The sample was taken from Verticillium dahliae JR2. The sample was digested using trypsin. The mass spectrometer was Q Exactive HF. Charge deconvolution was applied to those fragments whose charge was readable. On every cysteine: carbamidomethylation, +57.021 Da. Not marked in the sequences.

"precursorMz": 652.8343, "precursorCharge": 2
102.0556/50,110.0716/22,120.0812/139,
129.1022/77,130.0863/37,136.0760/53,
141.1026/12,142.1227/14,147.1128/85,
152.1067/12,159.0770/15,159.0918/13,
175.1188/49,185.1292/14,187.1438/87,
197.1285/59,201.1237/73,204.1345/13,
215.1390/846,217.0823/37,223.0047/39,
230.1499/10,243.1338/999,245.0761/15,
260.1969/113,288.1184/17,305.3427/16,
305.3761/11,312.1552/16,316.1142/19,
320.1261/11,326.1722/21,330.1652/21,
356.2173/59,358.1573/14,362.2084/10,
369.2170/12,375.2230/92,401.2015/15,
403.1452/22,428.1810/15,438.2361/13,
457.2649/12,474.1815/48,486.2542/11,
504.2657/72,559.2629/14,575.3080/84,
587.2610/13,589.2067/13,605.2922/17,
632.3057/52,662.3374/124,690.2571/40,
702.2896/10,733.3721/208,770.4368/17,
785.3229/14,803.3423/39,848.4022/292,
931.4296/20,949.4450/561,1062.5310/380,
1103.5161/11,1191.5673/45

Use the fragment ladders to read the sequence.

The neutral mass of the precursor (m/z 652.8343, 2+) is 1303.654 Da.

y ions in order from the C-terminus, measured from water plus a proton (19.018):
y1 147.1128: +128.0950 = K
y2 260.1969: +113.0841 = L/I
y3 375.2230: +115.0261 = D
y4 504.2657: +129.0427 = E
y5 575.3080: +71.0423 = A
y6 662.3374: +87.0294 = S
y7 733.3721: +71.0347 = A
y8 848.4022: +115.0301 = D
y9 949.4450: +101.0428 = T
y10 1062.5310: +113.0860 = L/I
y11 1191.5673: +129.0363 = E
Whole peptide (MH+) minus the last y ion: 113.09 = L/I

b-ion series, N-terminus onward, starting at 1.007 (a proton):
b2 243.1338: +242.1265 = a gap (could be E + L/I, or K + N, in either order)
b3 356.2173: +113.0835 = L/I
b4 457.2649: +101.0476 = T

Matched peptide: LEITDASAEDLK. Calculated mass: 1303.651 Da. The mass differences alone cannot distinguish L from I.

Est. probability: 0.99
Identified fragments:
102.0556  imm(E)
129.1022  y1-H2O
130.0863  y1-NH3
147.1128  y1
159.0770  internal-AS
215.1390  a2
217.0823  internal-TD
243.1338  b2
245.0761  internal-ED
260.1969  y2
288.1184  internal-TDA
312.1552  internal-ITD-H2O
316.1142  internal-AED
330.1652  internal-ITD
356.2173  b3
375.2230  y3
401.2015  internal-ITDA
403.1452  internal-SAED
457.2649  b4
486.2542  y4-H2O
504.2657  y4
575.3080  y5
662.3374  y6
733.3721  y7
848.4022  y8
931.4296  y9-H2O
949.4450  y9
1062.5310  y10
1191.5673  y11